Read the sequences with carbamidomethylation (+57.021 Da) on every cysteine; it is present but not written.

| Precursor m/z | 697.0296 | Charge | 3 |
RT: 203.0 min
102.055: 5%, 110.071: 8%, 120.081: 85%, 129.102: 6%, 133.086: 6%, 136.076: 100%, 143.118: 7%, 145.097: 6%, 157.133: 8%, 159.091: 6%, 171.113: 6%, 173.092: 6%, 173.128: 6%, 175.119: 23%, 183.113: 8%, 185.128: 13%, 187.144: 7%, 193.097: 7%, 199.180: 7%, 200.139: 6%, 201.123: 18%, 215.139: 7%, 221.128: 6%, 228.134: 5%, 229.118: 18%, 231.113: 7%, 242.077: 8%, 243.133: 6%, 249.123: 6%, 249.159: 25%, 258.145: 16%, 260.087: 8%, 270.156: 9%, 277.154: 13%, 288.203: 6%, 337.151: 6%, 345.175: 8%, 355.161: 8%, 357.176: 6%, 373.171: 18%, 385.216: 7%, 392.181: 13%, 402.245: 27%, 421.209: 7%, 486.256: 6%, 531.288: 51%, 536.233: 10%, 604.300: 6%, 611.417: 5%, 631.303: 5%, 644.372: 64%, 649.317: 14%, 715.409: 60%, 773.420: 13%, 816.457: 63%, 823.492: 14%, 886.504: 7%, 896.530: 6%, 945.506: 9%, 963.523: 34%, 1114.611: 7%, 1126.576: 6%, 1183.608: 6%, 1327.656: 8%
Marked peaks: 136.076 (imm Y), 120.081 (imm F), 644.372 (y5), 816.457 (y7), 715.409 (y6), 531.288 (y4), 963.523 (y8), 402.245 (y3), 249.159 (internal LY-CO), 175.119 (y1), 373.171 (b4), 229.118 (b2), 201.123 (a2), 258.145 (internal SGL), 649.317 (b6), 277.154 (internal LY), 185.128 (internal AI), 945.506 (y8-H2O), 355.161 (b4-H2O), 242.077 (internal DSG-H2O), 1327.656 (y12), 260.087 (internal DSG), 345.175 (a4), 157.133 (internal AI-CO), 231.113 (internal FT-H2O), 143.118 (internal GL-CO), 421.209 (internal SGLY), 215.139 (internal IQ[Deamidated]-CO), 385.216 (y3-NH3), 173.092 (internal TA), 145.097 (internal TA-CO), 486.256 (b5), 357.176 (internal IQ[Deamidated]N), 243.133 (internal IQ[Deamidated]), 171.113 (internal GL), 200.139 (internal NL-CO), 249.123 (internal FT), 221.128 (internal FT-CO), 288.203 (y2), 1183.608 (y10), 631.303 (b6-H2O), 228.134 (internal NL)
Candidate: IDSGLYLGSGYFTAIQ[Deamidated]NLR
Estimated probability: 0.98
Modifications: deamidation on Q16
Calculated monoisotopic mass: 2088.0528 Da
Matched intensity: 83%
Bonds covered: 14 of 18
Residues the ladder does not order: I1-D2, S3-G4, G8-S9, G10-Y11

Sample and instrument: Taxon: Homo sapiens. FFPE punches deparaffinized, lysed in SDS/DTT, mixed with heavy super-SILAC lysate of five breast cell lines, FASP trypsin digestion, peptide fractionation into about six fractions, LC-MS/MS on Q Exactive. Conditions of this sample: material: breast tumour tissue (FFPE) spiked with super-SILAC mix. Digestion protease: trypsin. Fragment ions were generated by HCD.